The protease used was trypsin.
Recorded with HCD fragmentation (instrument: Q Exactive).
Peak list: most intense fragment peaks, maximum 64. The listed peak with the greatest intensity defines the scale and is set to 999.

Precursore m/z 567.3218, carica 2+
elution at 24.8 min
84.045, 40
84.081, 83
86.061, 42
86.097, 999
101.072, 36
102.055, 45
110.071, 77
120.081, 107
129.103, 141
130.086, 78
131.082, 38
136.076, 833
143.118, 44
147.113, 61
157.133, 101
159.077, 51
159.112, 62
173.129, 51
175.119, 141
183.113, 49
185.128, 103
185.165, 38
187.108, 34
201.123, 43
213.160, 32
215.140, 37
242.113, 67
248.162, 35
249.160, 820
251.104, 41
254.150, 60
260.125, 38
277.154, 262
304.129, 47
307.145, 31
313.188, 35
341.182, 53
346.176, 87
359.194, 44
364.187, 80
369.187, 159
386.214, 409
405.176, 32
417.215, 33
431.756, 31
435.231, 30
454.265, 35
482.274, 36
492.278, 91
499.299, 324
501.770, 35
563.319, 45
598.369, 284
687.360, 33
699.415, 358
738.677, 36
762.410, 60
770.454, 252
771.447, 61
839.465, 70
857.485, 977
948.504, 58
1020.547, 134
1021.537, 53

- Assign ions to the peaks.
  86.097 (Imm-L/I), 131.082 (int SA-28), 136.076 (Imm-Y), 159.077 (int SA), 173.129 (int TV-28), 175.119 (y1), 183.113 (int TV-18), 185.165 (int VI-28), 201.123 (int TV), 213.160 (int VI), 242.113 (int SAT-18), 249.160 (a2), 251.104 (int YS), 260.125 (int SAT), 277.154 (b2), 346.176 (b3-18), 359.194 (int SATV), 364.187 (b3), 369.187 (y3-17), 386.214 (y3), 417.215 (b4-18), 482.274 (y4-17), 499.299 (y4), 501.770 (y9-18(2+)), 598.369 (y5), 699.415 (y6), 770.454 (y7), 857.485 (y8), 1020.547 (y9)

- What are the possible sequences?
  LYSATVIPNR
Confidence: almost certain, 99%

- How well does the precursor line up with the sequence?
  Theory gives m/z 567.3193; the error is then +4.4 ppm.

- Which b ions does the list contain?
  b2 and b3.

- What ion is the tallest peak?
  m/z 86.097, ion Imm-L/I, the immonium ion of leucine or isoleucine.